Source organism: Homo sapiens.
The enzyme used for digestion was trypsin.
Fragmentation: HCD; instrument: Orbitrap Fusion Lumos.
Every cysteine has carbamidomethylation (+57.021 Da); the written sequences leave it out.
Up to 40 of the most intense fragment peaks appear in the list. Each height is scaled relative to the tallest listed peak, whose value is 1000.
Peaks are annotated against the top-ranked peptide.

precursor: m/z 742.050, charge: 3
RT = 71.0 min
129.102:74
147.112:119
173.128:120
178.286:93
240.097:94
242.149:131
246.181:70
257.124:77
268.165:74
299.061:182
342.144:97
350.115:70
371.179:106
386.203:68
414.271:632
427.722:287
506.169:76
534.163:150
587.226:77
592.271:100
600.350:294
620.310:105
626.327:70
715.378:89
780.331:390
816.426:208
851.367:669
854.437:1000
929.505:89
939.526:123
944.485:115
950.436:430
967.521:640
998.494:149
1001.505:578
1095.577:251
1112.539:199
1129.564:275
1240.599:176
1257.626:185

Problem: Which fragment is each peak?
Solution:
- 147.112: y1 +K
- 246.181: y2 +V
- 414.271: y4 +PA
- 600.350: y5 +W
- 715.378: y6 +D
- 816.426: y7 +T
- 944.485: y8 +Q
- 1001.505: y9 +G
- 1129.564: y10 +Q
- 1257.626: y11 +Q
- 257.124: b5^2
- 626.327: b6 +L
- 371.179: b7^2 +D
- 854.437: b8 +I
- 427.722: b8^2
- 967.521: b9 +I
- 1095.577: b10 +Q
- 129.102: y1-H2O
- 1112.539: y10-NH3
- 1240.599: y11-NH3
- 620.310: y11-H2O^2
- 939.526: a9
- 242.149: int IQ
- 268.165: int PAV

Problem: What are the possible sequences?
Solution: GSRDPLDIIQQGQTDWPAVK
Chance of being right: 0.99
Not ruled out: none in contention

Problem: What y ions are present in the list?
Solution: y1, y2, y4, y5, y6, y7, y8, y9, y10 and y11.

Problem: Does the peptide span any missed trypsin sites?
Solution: 1 missed: after R3.

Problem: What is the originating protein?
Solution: Teneurin-2 (TENM2, Q9NT68), residues 881 to 900.